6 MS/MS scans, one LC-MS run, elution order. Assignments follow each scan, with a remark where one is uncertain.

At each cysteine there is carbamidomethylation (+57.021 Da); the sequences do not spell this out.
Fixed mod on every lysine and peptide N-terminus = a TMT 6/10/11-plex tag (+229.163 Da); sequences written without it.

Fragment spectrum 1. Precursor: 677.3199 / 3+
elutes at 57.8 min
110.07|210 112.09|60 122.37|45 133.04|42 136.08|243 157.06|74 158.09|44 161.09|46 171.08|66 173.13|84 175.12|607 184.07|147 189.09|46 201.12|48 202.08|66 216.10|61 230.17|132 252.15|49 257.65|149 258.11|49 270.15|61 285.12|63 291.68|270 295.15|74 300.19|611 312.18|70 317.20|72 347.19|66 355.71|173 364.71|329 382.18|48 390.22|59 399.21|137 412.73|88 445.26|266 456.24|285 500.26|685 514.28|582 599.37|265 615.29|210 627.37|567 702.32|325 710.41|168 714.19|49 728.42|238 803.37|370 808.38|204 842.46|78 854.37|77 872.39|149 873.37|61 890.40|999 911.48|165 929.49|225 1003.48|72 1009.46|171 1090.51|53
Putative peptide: SQS(+79.97)LTNSLSTSDTSHR
Probability: 95%
Other candidates: nothing close
Modifications: phosphorylation on S3 | Intensity explained: 68% | Bond coverage: 12 of 15 | Order not fixed by the main ion series: S3-N6
Peak annotations:
* 110.07 = immonium H
* 112.09 = immonium R-NH3
* 158.09 = y1-NH3
* 161.09 = int. ST-CO
* 171.08 = int. ST-H2O
* 173.13 = int. SL-CO
* 175.12 = y1
* 184.07 = int. NS-H2O
* 189.09 = int. ST
* 201.12 = int. SL
* 202.08 = int. NS
* 216.10 = int. TN
* 230.17 = tag ion
* 295.15 = y2-NH3
* 312.18 = y2
* 317.20 = b1
* 382.18 = y3-NH3
* 399.21 = y3
* 445.26 = b2
* 500.26 = y4
* 514.28 = b3-H3PO4
* 615.29 = y5
* 627.37 = b4-H3PO4
* 702.32 = y6
* 728.42 = b5-H3PO4
* 803.37 = y7
* 808.38 = b5-H2O
* 842.46 = b6-H3PO4
* 872.39 = y8-H2O
* 873.37 = y8-NH3
* 890.40 = y8
* 929.49 = b7-H3PO4
* 1003.48 = y9
* 1009.46 = b7-H2O
* 1090.51 = y10

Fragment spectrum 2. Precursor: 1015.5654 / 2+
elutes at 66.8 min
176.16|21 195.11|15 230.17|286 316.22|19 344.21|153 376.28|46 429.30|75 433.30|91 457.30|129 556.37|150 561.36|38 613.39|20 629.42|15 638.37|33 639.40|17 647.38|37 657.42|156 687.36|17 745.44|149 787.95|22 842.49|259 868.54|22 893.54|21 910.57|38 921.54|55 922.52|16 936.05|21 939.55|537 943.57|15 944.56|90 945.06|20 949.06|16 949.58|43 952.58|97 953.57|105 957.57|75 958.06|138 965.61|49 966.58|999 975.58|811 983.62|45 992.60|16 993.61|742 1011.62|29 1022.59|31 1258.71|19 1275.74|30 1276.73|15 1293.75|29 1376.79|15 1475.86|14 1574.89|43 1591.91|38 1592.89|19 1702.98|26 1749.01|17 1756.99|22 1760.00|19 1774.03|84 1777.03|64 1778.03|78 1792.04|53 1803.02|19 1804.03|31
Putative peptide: NIVTPRT(+79.97)PPPSQGK
Probability: 99%
Other candidates: nothing close
Modifications: phosphorylation on T7 | Intensity explained: 65% | Bond coverage: 11 of 13 | Order not fixed by the main ion series: P5-R6, P10-S11
Peak annotations:
* 195.11 = int. PP
* 230.17 = tag ion
* 316.22 = a1
* 344.21 = b1
* 376.28 = y1
* 429.30 = a2
* 433.30 = y2
* 457.30 = b2
* 556.37 = b3
* 561.36 = y3
* 629.42 = a4
* 638.37 = y10-H3PO4++
* 639.40 = b4-H2O
* 657.42 = b4
* 687.36 = y10++
* 745.44 = y5
* 842.49 = y6
* 893.54 = b6-NH3
* 910.57 = b6
* 921.54 = y7-H2O
* 922.52 = y7-NH3
* 939.55 = y7
* 966.58 = prec-H3PO4++
* 993.61 = b7-H3PO4
* 1022.59 = y8-H3PO4
* 1275.74 = y10-H3PO4
* 1376.79 = y11-H3PO4
* 1475.86 = y12-H3PO4

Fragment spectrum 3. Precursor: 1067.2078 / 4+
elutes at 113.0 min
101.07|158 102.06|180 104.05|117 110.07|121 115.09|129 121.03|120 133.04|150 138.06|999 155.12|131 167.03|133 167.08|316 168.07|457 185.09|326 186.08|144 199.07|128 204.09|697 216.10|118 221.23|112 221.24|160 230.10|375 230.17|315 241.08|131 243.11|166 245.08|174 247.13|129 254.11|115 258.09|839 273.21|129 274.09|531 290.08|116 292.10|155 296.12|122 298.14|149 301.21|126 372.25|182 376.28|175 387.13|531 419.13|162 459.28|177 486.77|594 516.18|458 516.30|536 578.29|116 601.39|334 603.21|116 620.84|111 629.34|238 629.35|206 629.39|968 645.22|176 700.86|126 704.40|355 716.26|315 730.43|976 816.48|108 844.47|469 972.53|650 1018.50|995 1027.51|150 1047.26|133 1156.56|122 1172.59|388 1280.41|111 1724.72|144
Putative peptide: AASGITNQMS(+79.97)IDELSPCEEEAPSSPAEDEHNQNGNLD
Probability: 55%
Other candidates: AASGITNQMSIDELSPCEEEAPSS(+79.97)PAEDEHNQNGNLD (15%); AASGITNQMSIDELS(+79.97)PCEEEAPSSPAEDEHNQNGNLD (15%)
Too few site-determining ions to place the modification firmly.
Peak annotations (first sequence):
* 101.07 = immonium Q
* 102.06 = immonium E
* 104.05 = immonium M
* 110.07 = immonium H
* 133.04 = immonium C(cam)
* 216.10 = int. ASG
* 230.17 = tag ion
* 247.13 = y2
* 273.21 = a1
* 298.14 = int. EAP
* 301.21 = b1
* 372.25 = b2
* 387.13 = int. PCE
* 419.13 = int. CEE
* 459.28 = b3
* 516.18 = int. PCEE
* 516.30 = b4
* 601.39 = a5
* 629.39 = b5
* 645.22 = int. PCEEE
* 716.26 = int. PCEEEA
* 730.43 = b6
* 816.48 = a7
* 844.47 = b7
* 972.53 = b8
* 1172.59 = b10-H3PO4

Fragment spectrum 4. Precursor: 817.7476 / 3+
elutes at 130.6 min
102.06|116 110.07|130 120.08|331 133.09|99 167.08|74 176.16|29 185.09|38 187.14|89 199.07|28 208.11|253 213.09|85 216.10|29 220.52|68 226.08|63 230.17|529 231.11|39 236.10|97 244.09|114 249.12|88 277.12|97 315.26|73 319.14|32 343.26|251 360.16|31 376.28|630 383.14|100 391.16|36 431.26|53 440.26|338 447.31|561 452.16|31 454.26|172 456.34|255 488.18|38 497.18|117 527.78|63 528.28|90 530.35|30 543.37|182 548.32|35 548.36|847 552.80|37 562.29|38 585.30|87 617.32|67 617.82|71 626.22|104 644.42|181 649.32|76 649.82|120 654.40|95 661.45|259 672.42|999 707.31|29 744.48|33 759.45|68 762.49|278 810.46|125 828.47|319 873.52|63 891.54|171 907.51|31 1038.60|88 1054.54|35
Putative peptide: LISESS(+79.97)PM(+15.99)NEFETLTAK
Probability: 99%
Other candidates: nothing close
Modifications: phosphorylation on S6 and oxidation on M8 | Intensity explained: 70% | Bond coverage: 12 of 16 | Order not fixed by the main ion series: S6-E10
Peak annotations:
* 102.06 = immonium E
* 120.08 = immonium F
* 216.10 = int. NE-CO
* 226.08 = int. NE-H2O
* 230.17 = tag ion
* 244.09 = int. NE
* 249.12 = int. EF-CO
* 277.12 = int. EF
* 315.26 = a1
* 343.26 = b1
* 376.28 = y1
* 391.16 = int. NEF
* 447.31 = y2
* 456.34 = b2
* 488.18 = int. PM(+15.99)NE
* 530.35 = y3-H2O
* 543.37 = b3
* 548.36 = y3
* 644.42 = y4-NH3
* 654.40 = b4-H2O
* 661.45 = y4
* 672.42 = b4
* 744.48 = y5-H2O
* 759.45 = b5
* 762.49 = y5
* 828.47 = b6-H3PO4
* 873.52 = y6-H2O
* 891.54 = y6
* 1038.60 = y7

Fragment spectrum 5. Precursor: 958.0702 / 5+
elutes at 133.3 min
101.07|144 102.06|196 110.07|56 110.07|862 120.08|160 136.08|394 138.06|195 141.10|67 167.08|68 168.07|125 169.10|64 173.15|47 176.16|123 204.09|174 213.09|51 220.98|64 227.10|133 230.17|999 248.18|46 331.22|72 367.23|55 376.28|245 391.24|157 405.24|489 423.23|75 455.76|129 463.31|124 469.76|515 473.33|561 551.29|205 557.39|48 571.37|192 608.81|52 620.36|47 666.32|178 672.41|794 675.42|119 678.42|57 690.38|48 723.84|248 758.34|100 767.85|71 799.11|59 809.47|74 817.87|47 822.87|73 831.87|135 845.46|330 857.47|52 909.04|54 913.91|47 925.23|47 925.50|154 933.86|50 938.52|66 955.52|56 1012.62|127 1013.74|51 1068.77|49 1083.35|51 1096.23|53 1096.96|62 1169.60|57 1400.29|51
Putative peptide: TLLDHEYDDDSEYNVDSYNM(+15.99)PVKDVDKELS(+79.97)PK
Probability: 90%
Other candidates: nothing close
Modifications: oxidation on M20 and phosphorylation on S30 | Intensity explained: 65% | Bond coverage: 13 of 31 | Order not fixed by the main ion series: S11-E12, Y13-D26, K27-S30
Peak annotations:
* 102.06 = immonium E
* 110.07 = immonium H
* 136.08 = immonium Y
* 230.17 = tag ion
* 331.22 = b1
* 376.28 = y1
* 405.24 = b5++
* 469.76 = b6++
* 473.33 = y2
* 551.29 = b7++
* 557.39 = b3
* 571.37 = y6-H3PO4++
* 608.81 = b8++
* 620.36 = y6++
* 666.32 = b9++
* 672.41 = b4
* 678.42 = y8-H3PO4++
* 723.84 = b10++
* 758.34 = b11-H2O++
* 809.47 = b5
* 822.87 = b12-H2O++
* 831.87 = b12++
* 938.52 = b6
* 1012.62 = y12-H3PO4++

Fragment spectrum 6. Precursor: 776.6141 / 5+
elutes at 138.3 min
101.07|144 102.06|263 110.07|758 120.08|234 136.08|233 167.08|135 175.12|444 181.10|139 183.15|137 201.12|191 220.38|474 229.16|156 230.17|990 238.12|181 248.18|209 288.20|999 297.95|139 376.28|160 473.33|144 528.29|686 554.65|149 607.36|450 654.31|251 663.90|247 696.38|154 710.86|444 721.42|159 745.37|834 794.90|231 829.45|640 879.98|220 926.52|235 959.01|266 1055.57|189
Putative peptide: EVSSRPST(+79.97)PGLSVVSGISATSEDIPNKIEDLR
Probability: 50%
Other candidates: EVS(+79.97)SRPSTPGLSVVSGISATSEDIPNKIEDLR (15%); EVSS(+79.97)RPSTPGLSVVSGISATSEDIPNKIEDLR (10%); EVSSRPS(+79.97)TPGLSVVSGISATSEDIPNKIEDLR (10%)
Too few site-determining ions to place the modification firmly.
Peak annotations (first sequence):
* 102.06 = immonium E
* 175.12 = y1
* 201.12 = int. LS
* 230.17 = tag ion
* 288.20 = y2
* 528.29 = b8-H3PO4++
* 607.36 = y8++
* 654.31 = b10++
* 663.90 = y9++
* 696.38 = y17+++
* 710.86 = b11++
* 721.42 = y10++
* 745.37 = b12-H2O++
* 794.90 = b13-H2O++
* 829.45 = y12++
* 879.98 = y13++
* 926.52 = int. PNKIED
* 959.01 = y15++
* 1055.57 = b8-H3PO4

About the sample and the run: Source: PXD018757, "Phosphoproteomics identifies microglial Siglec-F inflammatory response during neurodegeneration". Taxon: Mus musculus. Phosphoproteomics of mouse models of neurodegeneration (CK-p25, 5XFAD, Tau P301S) in hippocampus and cortex, compared with wild-type or control mice. TMT-multiplexed peptides were enriched for phosphotyrosine, MAPK/CDK substrate motifs or global phosphopeptides. Recorded for this sample: method: TMT labelled, phosphopeptide enrichment, LC-MS/MS. Proteolysis: trypsin. Frag. method: HCD.